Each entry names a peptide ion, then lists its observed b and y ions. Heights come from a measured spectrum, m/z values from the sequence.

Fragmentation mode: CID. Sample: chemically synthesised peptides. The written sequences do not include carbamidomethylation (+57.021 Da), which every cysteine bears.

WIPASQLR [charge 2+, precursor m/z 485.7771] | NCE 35
175.119: 0.002 y1
288.203: 0.004 y2
300.171: 0.396 b2
336.195: 0.297 y6(2+)
392.737: 0.002 y7(2+)
397.223: 0.003 b3
416.262: 0.003 y3
468.261: 0.008 b4
503.294: 0.009 y4
555.293: 0.002 b5
574.331: 0.006 y5
671.383: 1.000 y6
683.351: 0.002 b6
784.468: 0.001 y7
796.435: 0.003 b7

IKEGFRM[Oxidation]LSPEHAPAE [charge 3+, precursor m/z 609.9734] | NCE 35
186.118: 0.001 b3(2+)
219.098: 0.020 y2
242.186: 0.043 b2
288.163: 0.001 b5(2+)
316.150: 0.226 y3
327.148: 0.001 y6(2+)
366.214: 0.009 b6(2+)
371.229: 0.030 b3
375.674: 0.009 y7(2+)
387.187: 0.055 y4
419.190: 0.004 y8(2+)
428.250: 0.004 b4
439.731: 0.010 b7(2+)
475.733: 0.006 y9(2+)
496.273: 0.034 b8(2+)
524.246: 0.021 y5
539.789: 0.139 b9(2+)
549.250: 0.005 y10(2+)
575.319: 0.014 b5
627.301: 0.022 y11(2+)
652.837: 0.029 b11(2+)
653.289: 0.029 y6
700.835: 0.053 y12(2+)
721.366: 0.189 b12(2+)
729.346: 0.189 y13(2+)
731.420: 0.004 b6
750.342: 0.113 y7
756.885: 0.434 b13(2+)
793.867: 1.000 y14(2+)
805.411: 0.027 b14(2+)
837.374: 0.045 y8
840.930: 0.154 b15(2+)
857.914: 0.086 y15(2+)
878.455: 0.003 b7
950.458: 0.007 y9
991.539: 0.005 b8
1078.571: 0.005 b9
1097.493: 0.002 y10
1175.624: 0.001 b10
1253.594: 0.004 y11
1304.667: 0.002 b11
1400.663: 0.001 y12

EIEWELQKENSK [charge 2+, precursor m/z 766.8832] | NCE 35
234.145: 0.070 y2
243.134: 0.039 b2
348.188: 0.207 y3
367.196: 0.004 y6(2+)
372.177: 0.134 b3
477.230: 0.294 y4
488.259: 0.058 y8(2+)
558.256: 0.102 b4
581.299: 1.000 y9(2+)
605.325: 0.592 y5
645.820: 0.873 y10(2+)
650.314: 0.027 b10(2+)
687.298: 0.213 b5
693.830: 0.050 b11(2+)
702.362: 0.336 y11(2+)
733.384: 0.448 y6
800.383: 0.164 b6
846.468: 0.870 y7
928.441: 0.120 b7
975.511: 0.721 y8
1056.536: 0.020 b8
1161.590: 0.578 y9
1185.579: 0.203 b9
1290.632: 0.232 y10
1299.622: 0.155 b10
1386.654: 0.109 b11
1403.717: 0.006 y11

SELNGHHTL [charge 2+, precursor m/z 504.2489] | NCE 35
217.082: 0.619 b2
233.150: 0.185 y2
330.166: 0.204 b3
339.670: 0.052 y6(2+)
370.208: 0.154 y3
396.212: 1.000 y7(2+)
438.702: 0.866 b8(2+)
444.209: 0.095 b4
460.733: 0.130 y8(2+)
507.267: 0.008 y4
564.289: 0.312 y5
638.289: 0.109 b6
678.332: 0.583 y6
775.348: 0.287 b7
791.416: 0.483 y7
876.396: 0.018 b8
920.458: 0.006 y8

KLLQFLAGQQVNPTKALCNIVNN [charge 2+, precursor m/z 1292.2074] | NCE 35
459.256: 0.007 y4
483.329: 0.008 b4
573.299: 0.015 y5
622.327: 0.001 y11(2+)
630.397: 0.017 b5
670.888: 0.004 b12(2+)
679.348: 0.003 y12(2+)
719.414: 0.001 b13(2+)
733.330: 0.008 y6
743.481: 0.046 b6
814.519: 0.063 b7
846.414: 0.005 y7
869.504: 0.014 b16(2+)
871.540: 0.025 b8
885.452: 0.009 y16(2+)
917.451: 0.014 y8
926.046: 0.017 b17(2+)
977.512: 0.008 y18(2+)
999.599: 0.084 b9
1006.062: 0.013 b18(2+)
1045.546: 0.016 y9
1051.047: 0.001 y19(2+)
1127.657: 0.045 b10
1146.594: 0.017 y10
1226.181: 0.019 b22(2+)
1226.726: 1.000 b11
1243.646: 0.055 y11

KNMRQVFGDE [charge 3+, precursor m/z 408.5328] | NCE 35
148.060: 0.144 y1
243.145: 0.015 b2
263.087: 0.028 y2
265.647: 0.012 b4(2+)
320.109: 0.032 y3
329.676: 0.040 b5(2+)
374.186: 0.018 b3
379.211: 0.120 b6(2+)
425.706: 0.013 y7(2+)
452.745: 0.242 b7(2+)
467.177: 0.034 y4
481.255: 0.157 b8(2+)
491.227: 0.016 y8(2+)
530.287: 0.032 b4
538.769: 1.000 b9(2+)
548.248: 0.017 y9(2+)
566.246: 0.020 y5
658.345: 0.011 b5
850.405: 0.001 y7
961.504: 0.001 b8
981.446: 0.001 y8

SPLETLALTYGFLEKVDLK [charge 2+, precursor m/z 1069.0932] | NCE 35
375.224: 0.122 y3
427.219: 0.068 b4
474.292: 0.079 y4
524.805: 0.039 y9(2+)
528.266: 0.054 b5
602.387: 0.170 y5
606.337: 0.030 y10(2+)
641.350: 0.111 b6
712.388: 0.192 b7
713.403: 0.147 y12(2+)
731.430: 0.110 y6
748.922: 0.021 y13(2+)
805.464: 0.025 y14(2+)
825.472: 0.185 b8
832.451: 0.046 b15(2+)
844.514: 0.167 y7
855.987: 0.137 y15(2+)
881.985: 0.054 b16(2+)
920.509: 0.130 y16(2+)
939.498: 0.194 b17(2+)
991.582: 0.213 y8
996.040: 0.095 b18(2+)
1025.577: 0.435 y18(2+)
1048.604: 0.787 y9
1089.583: 0.053 b10
1146.604: 0.036 b11
1211.667: 0.645 y10
1293.672: 0.127 b12
1312.715: 1.000 y11
1406.757: 0.098 b13
1425.799: 0.604 y12
1496.836: 0.573 y13
1535.799: 0.127 b14
1609.920: 0.240 y14
1663.894: 0.046 b15
1710.968: 0.171 y15
1762.963: 0.199 b16
1840.010: 0.040 y16
1877.990: 0.624 b17
1991.074: 0.036 b18

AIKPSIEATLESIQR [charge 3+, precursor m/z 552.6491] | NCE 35
157.115: 0.006 b3(2+)
175.119: 0.060 y1
185.128: 0.016 b2
249.158: 0.005 b5(2+)
252.150: 0.004 y4(2+)
303.178: 0.134 y2
305.700: 0.008 b6(2+)
313.223: 0.077 b3
370.221: 0.038 b7(2+)
373.214: 0.063 y6(2+)
405.740: 0.077 b8(2+)
410.276: 0.006 b4
416.262: 0.198 y3
423.738: 0.070 y7(2+)
456.263: 0.246 b9(2+)
459.256: 0.056 y8(2+)
497.308: 0.034 b5
503.294: 1.000 y4
512.805: 0.412 b10(2+)
577.327: 0.375 b11(2+)
580.320: 0.013 y10(2+)
610.392: 0.040 b6
620.843: 0.197 b12(2+)
632.336: 0.941 y5
672.362: 0.056 y12(2+)
677.385: 0.176 b13(2+)
736.409: 0.043 y13(2+)
739.435: 0.077 b7
741.414: 0.369 b14(2+)
745.420: 0.152 y6
810.472: 0.070 b8
846.468: 0.062 y7
911.520: 0.110 b9
917.505: 0.012 y8
1024.604: 0.019 b10
1046.548: 0.002 y9
1240.678: 0.006 b12
1353.762: 0.014 b13